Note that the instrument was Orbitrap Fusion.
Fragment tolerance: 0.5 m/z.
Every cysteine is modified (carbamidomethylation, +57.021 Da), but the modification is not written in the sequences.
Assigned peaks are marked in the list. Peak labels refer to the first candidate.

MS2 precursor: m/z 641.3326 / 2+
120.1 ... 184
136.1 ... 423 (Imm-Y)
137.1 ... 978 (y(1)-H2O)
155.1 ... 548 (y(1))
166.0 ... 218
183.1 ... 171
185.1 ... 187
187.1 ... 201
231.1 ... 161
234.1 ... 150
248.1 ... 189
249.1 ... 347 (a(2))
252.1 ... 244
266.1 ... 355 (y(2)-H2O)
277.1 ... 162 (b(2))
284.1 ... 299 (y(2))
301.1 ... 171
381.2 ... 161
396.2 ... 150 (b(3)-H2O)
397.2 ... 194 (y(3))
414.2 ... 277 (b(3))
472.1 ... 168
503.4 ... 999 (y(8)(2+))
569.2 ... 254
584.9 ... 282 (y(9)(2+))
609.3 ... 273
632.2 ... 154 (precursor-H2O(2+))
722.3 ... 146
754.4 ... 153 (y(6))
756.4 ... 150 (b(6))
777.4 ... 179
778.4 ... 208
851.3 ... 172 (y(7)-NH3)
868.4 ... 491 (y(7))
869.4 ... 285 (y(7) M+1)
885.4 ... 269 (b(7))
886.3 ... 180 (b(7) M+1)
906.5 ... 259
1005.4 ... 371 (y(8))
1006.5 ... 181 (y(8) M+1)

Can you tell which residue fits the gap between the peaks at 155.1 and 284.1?
The gap is 129.0, which matches glutamate (E), residue mass 129.0.

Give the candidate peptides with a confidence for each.
LYHNEVEIEK[Label:13C(6)15N(2)]
Estimated confidence: 0.99

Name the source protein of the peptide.
Structural maintenance of chromosomes protein 1A (SMC1A, Q14683), residues 228 to 237.

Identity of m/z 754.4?
That's y(6) at m/z 754.4, in other words the last 6 residues (EVEIEK), charge 1+.